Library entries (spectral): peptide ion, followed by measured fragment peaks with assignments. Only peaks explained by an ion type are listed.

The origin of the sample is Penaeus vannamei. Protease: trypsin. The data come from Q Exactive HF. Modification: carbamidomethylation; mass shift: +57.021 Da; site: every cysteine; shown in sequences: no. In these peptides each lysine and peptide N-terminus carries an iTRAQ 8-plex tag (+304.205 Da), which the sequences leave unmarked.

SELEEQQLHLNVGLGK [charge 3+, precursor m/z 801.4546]
101.071 1210 <imm. Q>, 102.055 1057 <imm. E>, 110.072 9999 <imm. H>,
392.243 859 <b1>, 451.315 5971 <y1>, 508.340 2088 <y2>,
521.285 1393 <b2>, 634.372 1136 <b3>, 678.446 3331 <y4>,
699.864 2242 <b9++>, 756.409 1075 <b10++>, 763.415 1852 <b4>,
777.525 1089 <y5>, 813.429 1526 <b11++>, 813.927 1741 <b11++ 13C>,
862.963 793 <b12++>, 892.458 1169 <b5>, 1004.651 1202 <y7>,
1020.514 1174 <b6>, 1148.573 1890 <b7>, 1261.660 2048 <b8>
Reliability: 99%

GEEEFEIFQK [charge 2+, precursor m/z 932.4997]
101.071 1018 <imm. Q>, 102.055 1420 <imm. E>, 362.230 3267 <b1>,
451.314 9999 <y1>, 463.282 947 <a2>, 491.280 3089 <b2>,
562.349 1831 <y2-NH3>, 579.376 1454 <y2>, 592.320 1235 <a3>,
620.318 2614 <b3>, 726.441 2213 <y3>, 749.360 3496 <b4>,
839.519 1240 <y4>, 896.419 2192 <b5>, 923.490 759 <parent-H2O++>,
1025.466 6302 <b6>, 1138.552 3705 <b7>, 1285.636 1374 <b8>,
1413.697 808 <b9>
Reliability: 99%

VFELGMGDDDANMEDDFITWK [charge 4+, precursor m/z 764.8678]
102.055 707 <imm. E>, 104.053 3195 <imm. M>, 159.091 3562 <imm. W>,
173.055 658 <int. GD>, 189.070 382 <int. GM>, 218.094 416 <int. NM-CO>,
231.061 921 <int. DD>, 246.090 539 <int. NM>, 260.139 1154 <int. TW-CO>,
261.091 651 <int. ME>, 277.117 597 <int. FE>, 288.132 615 <int. TW>,
310.687 605 <y2-NH3++>, 319.200 492 <y2++>, 360.101 529 <int. EDD>,
375.133 430 <int. NME>, 376.284 581 <a1>, 403.110 566 <int. GDDD>,
404.278 5859 <b1>, 451.315 9999 <y1>, 491.143 698 <int. MEDD>,
533.329 387 <b2-H2O>, 551.345 2529 <b2>, 637.394 4514 <y2>,
680.389 6655 <b3>, 738.442 5908 <y3>, 793.470 2844 <b4>,
850.498 4860 <b5>, 981.535 1216 <b6>, 1454.660 576 <b11>,
1568.714 408 <b12>
Reliability: 99%